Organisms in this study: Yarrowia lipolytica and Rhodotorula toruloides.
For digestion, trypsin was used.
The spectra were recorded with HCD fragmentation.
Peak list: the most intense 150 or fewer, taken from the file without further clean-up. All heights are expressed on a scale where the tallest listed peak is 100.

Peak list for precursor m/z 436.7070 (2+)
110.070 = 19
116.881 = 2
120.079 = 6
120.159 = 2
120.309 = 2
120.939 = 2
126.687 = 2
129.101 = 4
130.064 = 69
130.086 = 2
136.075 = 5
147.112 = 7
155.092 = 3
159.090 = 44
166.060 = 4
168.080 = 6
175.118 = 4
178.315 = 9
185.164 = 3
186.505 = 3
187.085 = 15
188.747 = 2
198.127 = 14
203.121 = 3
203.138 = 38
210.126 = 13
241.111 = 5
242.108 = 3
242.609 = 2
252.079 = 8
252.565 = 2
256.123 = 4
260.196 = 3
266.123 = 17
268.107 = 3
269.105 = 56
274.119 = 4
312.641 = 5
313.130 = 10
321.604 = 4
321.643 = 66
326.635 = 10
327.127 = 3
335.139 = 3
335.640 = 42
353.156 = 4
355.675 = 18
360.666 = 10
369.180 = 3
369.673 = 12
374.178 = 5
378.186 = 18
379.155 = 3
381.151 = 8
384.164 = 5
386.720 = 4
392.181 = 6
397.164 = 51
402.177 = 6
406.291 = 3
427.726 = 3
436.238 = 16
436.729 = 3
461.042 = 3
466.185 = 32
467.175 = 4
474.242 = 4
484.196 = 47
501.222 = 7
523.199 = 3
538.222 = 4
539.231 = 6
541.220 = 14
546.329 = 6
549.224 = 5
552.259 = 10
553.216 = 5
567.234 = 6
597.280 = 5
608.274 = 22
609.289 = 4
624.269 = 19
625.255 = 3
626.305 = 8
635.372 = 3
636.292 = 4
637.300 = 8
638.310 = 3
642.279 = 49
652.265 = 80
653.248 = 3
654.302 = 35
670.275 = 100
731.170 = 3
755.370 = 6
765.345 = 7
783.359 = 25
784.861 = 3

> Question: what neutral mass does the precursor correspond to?
A neutral mass of 871.399 Da follows from (m/z − 1.00728) × 2.

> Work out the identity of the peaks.
y2 at 203.138, b2 at 269.105, b3 at 397.164, b4 at 484.196, b5 at 670.275, b5 2+ at 335.640, b6 at 783.359, b6 2+ at 392.181, b3-H2O at 379.155, b4-H2O at 466.185, b4-NH3 at 467.175, b5-H2O at 652.265, b5-NH3 at 653.248, b5-H2O 2+ at 326.635, b5-NH3 2+ at 327.127, b6-H2O at 765.345, a2 at 241.111, a5 at 642.279, internal-HQ at 266.123, internal-SW at 274.119, internal-HQS at 353.156, internal-QSW-H2O at 384.164, internal-QSW at 402.177, internal-HQSW at 539.231, immonium H at 110.070, immonium W at 159.090

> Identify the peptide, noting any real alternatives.
MHQSWLA (prob. 0.90)

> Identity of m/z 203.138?
Ion: y2. m/z: 203.138. Corresponds to the last 2 residues (LA), charge 1+.

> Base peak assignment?
Assignment for m/z 670.275: b5, i.e. the first 5 residues (MHQSW), charge 1+.